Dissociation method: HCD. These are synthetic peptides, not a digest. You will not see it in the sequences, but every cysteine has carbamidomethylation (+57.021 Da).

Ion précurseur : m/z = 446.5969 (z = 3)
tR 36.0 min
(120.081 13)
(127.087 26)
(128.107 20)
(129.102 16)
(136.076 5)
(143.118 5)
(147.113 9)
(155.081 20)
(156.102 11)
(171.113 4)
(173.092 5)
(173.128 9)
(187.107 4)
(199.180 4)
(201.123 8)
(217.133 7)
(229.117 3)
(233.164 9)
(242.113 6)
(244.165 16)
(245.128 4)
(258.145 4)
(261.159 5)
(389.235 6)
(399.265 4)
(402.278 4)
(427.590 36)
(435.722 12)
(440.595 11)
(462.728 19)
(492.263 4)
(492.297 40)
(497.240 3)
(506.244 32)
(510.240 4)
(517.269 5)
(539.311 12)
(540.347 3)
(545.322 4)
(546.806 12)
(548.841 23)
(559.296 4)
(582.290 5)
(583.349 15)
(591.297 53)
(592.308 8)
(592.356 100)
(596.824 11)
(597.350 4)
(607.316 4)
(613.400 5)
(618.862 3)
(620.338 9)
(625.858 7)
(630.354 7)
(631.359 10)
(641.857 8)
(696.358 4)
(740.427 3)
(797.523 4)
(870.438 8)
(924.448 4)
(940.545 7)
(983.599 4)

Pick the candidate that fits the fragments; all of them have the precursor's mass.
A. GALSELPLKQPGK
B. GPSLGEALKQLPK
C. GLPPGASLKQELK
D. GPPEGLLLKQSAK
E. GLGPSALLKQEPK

Result: B, GPSLGEALKQLPK. Match counts for b and y ions: 1 for A, 10 for B, 3 for C, 3 for D and 4 for E.

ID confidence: 99%
Annotated peaks:
mz,ion
592.356,y11 2+
492.297,y9 2+
427.590,y12 3+
127.087,a2
548.841,y10 2+
155.081,b2
244.165,y2
129.102,y1-H2O
583.349,y11-H2O 2+
440.595,parent-H2O 3+
147.113,y1
173.128,internal SL-CO
201.123,internal SL
242.113,b3
143.118,internal LG-CO
613.400,y5
171.113,internal LG
399.265,y7 2+
258.145,internal SLG
797.523,y7